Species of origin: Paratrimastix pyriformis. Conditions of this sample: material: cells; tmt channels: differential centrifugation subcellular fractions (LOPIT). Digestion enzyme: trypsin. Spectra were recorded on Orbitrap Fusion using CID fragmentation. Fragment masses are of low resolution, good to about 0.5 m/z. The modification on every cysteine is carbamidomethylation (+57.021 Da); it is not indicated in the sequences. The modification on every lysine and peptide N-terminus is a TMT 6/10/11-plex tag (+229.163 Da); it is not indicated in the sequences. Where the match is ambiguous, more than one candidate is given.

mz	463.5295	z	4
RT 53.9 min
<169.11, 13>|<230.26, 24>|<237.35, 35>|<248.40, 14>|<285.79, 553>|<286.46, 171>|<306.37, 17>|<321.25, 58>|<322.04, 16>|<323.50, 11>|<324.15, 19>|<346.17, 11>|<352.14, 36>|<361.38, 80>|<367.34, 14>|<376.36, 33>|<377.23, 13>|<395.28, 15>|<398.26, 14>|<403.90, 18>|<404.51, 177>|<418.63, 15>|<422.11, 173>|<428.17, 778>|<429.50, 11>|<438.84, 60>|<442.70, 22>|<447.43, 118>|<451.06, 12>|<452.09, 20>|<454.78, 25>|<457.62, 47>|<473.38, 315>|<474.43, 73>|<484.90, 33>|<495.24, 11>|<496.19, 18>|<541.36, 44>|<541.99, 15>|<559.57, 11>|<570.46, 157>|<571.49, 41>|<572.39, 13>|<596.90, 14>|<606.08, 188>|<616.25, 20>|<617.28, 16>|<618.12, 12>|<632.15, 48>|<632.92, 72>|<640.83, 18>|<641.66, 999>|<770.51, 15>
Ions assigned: 376.36 y1, 473.38 y2, 237.35 y2(2+), 570.46 y3, 285.79 y3(2+), 321.25 y4(2+), 484.90 b4(2+), 541.36 b5(2+), 606.08 b6(2+), 404.51 b6(3+), 428.17 b7(3+), 422.11 b7-H2O(3+), 641.66 b7(2+) or y4, 474.43 y2+i, 571.49 y3+i
Likeliest peptide: HEDKIEAPPK
Match confidence: 0.99
Close rivals: none
Monoisotopic mass: 1850.0870 Da
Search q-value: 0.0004
Source protein: Uncharacterized protein (PAPYR_3649, A0ABQ8UP75)
Protein positions: 180-189
Taxon: Paratrimastix pyriformis
Neutral mass: 1850.089 Da
Residues whose order the peaks leave open: H1-K4